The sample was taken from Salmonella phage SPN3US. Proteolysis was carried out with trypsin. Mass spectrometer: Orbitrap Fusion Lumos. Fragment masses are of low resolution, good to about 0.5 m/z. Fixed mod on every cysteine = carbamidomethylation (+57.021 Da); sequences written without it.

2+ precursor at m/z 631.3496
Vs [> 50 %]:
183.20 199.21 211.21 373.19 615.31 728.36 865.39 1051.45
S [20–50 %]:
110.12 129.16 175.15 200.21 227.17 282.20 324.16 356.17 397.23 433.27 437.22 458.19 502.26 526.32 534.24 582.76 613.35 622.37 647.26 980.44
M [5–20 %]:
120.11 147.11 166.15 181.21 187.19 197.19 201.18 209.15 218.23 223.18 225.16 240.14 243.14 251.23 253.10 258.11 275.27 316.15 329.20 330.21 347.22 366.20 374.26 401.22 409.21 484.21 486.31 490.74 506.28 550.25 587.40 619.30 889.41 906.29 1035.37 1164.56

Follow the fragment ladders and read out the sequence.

Precursor m/z 631.3496, charge 2+, neutral mass 1260.685 Da.

With water plus a proton (19.018) as the starting point, the y ladder from the C-terminus reads:
y1 175.15: +156.13 = R
y3 373.19: +198.04 = perhaps P + T, or V + V (order unknown)
y4 502.26: +129.07 = E
y5 615.31: +113.05 = L/I
y6 728.36: +113.05 = L/I
y7 865.39: +137.03 = H
y8 980.44: +115.05 = D
y9 1051.45: +71.01 = A
y10 1164.56: +113.11 = L/I
Beyond the last y ion, up to the whole peptide (MH+): 97.13 = P

b ladder as read from the N-terminus, with a proton (1.007) as the base:
b2 211.21: +210.20 = perhaps L/I + P (order unknown)
b3 282.20: +70.99 = A
b4 397.23: +115.03 = D
b5 534.24: +137.01 = H
b6 647.26: +113.02 = L/I
b8 889.41: +242.15 = perhaps E + L/I, or K/Q + N (order unknown)
The gap from the last b ion to the whole peptide (MH+, less water) is 354.27, which corresponds to a gap, not read here

The steps fix PLADHLLE[gap 198.04]R, where a mass stands for residues that they leave open. I and L are not distinguished.

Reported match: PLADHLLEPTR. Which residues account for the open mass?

PT weighs 198.100, for the gap of 198.04.
The peptide's calculated mass is 1260.683 Da.

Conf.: 99%
What each peak is:
- a2, 183.20
- y5, 615.31
- y3, 373.19
- y7, 865.39
- y6, 728.36
- y9, 1051.45
- b2, 211.21
- y1, 175.15
- y4, 502.26
- b4, 397.23
- Imm-H, 110.12
- b5, 534.24
- y8, 980.44
- y7^2, 433.27
- y10^2, 582.76
- y9^2, 526.32
- b6, 647.26
- b3, 282.20
- prec-H2O^2, 622.37
- y10, 1164.56
- b8, 889.41
- y8^2, 490.74
- y2-H2O, 258.11
- y4-H2O, 484.21
- y3 13C, 374.26